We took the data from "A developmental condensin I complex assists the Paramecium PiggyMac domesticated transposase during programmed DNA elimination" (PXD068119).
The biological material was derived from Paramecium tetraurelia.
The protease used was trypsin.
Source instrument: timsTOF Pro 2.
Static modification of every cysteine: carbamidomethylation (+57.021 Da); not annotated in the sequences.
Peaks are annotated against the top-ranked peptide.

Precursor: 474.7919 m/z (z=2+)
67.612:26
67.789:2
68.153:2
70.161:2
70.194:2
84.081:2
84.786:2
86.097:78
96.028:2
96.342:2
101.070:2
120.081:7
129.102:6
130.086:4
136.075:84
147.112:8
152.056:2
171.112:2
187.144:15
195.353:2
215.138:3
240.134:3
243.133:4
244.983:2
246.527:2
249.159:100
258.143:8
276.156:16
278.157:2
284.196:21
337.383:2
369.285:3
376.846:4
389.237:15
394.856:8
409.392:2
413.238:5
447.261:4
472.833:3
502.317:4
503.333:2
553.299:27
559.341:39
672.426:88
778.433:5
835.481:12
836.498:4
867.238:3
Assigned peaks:
m/z 84.081: Imm-K-NH3
m/z 86.097: Imm-L/I
m/z 129.102: y1-H2O
m/z 130.086: y1-NH3
m/z 136.075: Imm-Y
m/z 147.112: y1
m/z 171.112: IG internal
m/z 215.138: LE-CO internal
m/z 243.133: LE internal
m/z 249.159: a2
m/z 258.143: y2-H2O
m/z 276.156: y2
m/z 284.196: IGL internal
m/z 389.237: y3
m/z 413.238: GLLE internal
m/z 447.261: b4
m/z 502.317: y4
m/z 559.341: y5
m/z 672.426: y6
m/z 835.481: y7
Ranking:
1) LYIGLLEK: confident
Mods: none
Chemical formula: C46H77N9O12
Theoretical neutral mass: 947.5692 Da
Intensity explained: 79%
Bonds covered: 7 of 7
Neutral mass: 947.569 Da
Stretches of unproven order: none